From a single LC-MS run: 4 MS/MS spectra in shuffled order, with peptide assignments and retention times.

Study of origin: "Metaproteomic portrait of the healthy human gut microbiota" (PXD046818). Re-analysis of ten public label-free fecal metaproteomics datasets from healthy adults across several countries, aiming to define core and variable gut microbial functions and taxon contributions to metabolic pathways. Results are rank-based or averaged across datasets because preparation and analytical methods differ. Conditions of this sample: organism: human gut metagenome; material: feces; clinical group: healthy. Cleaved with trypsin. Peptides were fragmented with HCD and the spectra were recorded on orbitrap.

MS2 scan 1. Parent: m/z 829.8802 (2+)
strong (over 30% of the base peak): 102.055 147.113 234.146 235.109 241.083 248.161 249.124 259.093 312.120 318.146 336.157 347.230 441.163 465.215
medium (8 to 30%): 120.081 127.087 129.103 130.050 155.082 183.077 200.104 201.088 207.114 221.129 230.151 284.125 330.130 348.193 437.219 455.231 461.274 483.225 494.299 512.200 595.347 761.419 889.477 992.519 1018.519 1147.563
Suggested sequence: [Gln->pyro-Glu]-QAEEAEEQSNVNLSK
P(correct): 0.99
Peak identities: 147.113 (y1) | 234.146 (y2) | 347.230 (y3) | 461.274 (y4) | 761.419 (y7) | 889.477 (y8) | 1018.519 (y9) | 1147.563 (y10) | 183.077 (b2) | 312.120 (b3) | 441.163 (b4) | 512.200 (b5) | 129.103 (y1-18) | 155.082 (a2) | 284.125 (a3) | 330.130 (internal-AEE) | 102.055 (imm. E)
Retention time: 145.8 min

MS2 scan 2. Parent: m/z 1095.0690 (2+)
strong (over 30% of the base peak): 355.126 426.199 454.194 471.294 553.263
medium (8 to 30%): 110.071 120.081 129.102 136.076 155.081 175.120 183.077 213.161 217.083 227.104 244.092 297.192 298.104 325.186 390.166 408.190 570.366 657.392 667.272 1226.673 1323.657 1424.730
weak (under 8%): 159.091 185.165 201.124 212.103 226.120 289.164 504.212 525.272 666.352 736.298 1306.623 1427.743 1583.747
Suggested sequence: [Gln->pyro-Glu]-QADGVVIVTPEYNYSVPGGLK
P(correct): 0.99
Peak identities: 471.294 (y5) | 570.366 (y6) | 657.392 (y7) | 1323.657 (y12) | 183.077 (b2) | 298.104 (b3) | 355.126 (b4) | 454.194 (b5) | 553.263 (b6) | 666.352 (b7) | 129.102 (y1-18) | 1306.623 (y12-17) | 155.081 (a2) | 426.199 (a5) | 185.165 (internal-VI-28) | 201.124 (internal-VT) | 212.103 (internal-PGG) | 213.161 (internal-VI) | 227.104 (internal-PE) | 244.092 (internal-ADG) | 325.186 (internal-PGGL) | 390.166 (internal-PEY) | 504.212 (internal-PEYN) | 667.272 (internal-PEYNY) | 136.076 (imm. Y)
Retention time: 264.7 min

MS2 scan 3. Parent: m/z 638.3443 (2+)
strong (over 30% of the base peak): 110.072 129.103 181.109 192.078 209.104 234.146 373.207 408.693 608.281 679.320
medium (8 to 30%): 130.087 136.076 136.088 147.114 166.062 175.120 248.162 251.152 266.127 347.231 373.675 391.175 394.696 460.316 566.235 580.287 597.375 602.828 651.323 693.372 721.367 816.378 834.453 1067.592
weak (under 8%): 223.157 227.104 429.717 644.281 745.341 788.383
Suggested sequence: AHGGENIHIISK
P(correct): 0.99
Peak identities: 147.114 (y1) | 234.146 (y2) | 347.231 (y3) | 460.316 (y4) | 597.375 (y5) | 1067.592 (y10) | 602.828 (y11^2) | 209.104 (b2) | 266.127 (b3) | 566.235 (b6) | 679.320 (b7) | 816.378 (b8) | 408.693 (b8^2) | 129.103 (y1-18) | 130.087 (y1-17) | 181.109 (a2) | 651.323 (a7) | 788.383 (a8) | 223.157 (internal-IH-28) | 251.152 (internal-IH) | 110.072 (imm. H)
Retention time: 74.9 min

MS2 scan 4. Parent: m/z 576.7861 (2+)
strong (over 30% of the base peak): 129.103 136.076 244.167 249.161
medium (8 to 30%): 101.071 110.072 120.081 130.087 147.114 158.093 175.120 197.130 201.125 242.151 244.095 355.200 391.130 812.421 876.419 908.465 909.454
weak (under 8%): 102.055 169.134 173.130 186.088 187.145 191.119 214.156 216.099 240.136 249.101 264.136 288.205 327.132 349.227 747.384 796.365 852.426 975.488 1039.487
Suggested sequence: LYDQM[Oxidation]LEPK
P(correct): 0.99
Peak identities: 147.114 (y1) | 244.167 (y2) | 876.419 (y7) | 1039.487 (y8) | 129.103 (y1-18) | 130.087 (y1-17) | 355.200 (y3-18) | 812.421 (y7-64) | 249.161 (a2) | 216.099 (internal-DQ-28) | 244.095 (internal-DQ) | 391.130 (internal-DQM[Oxidation]) | 101.071 (imm. Q) | 102.055 (imm. E) | 136.076 (imm. Y)
Retention time: 124.1 min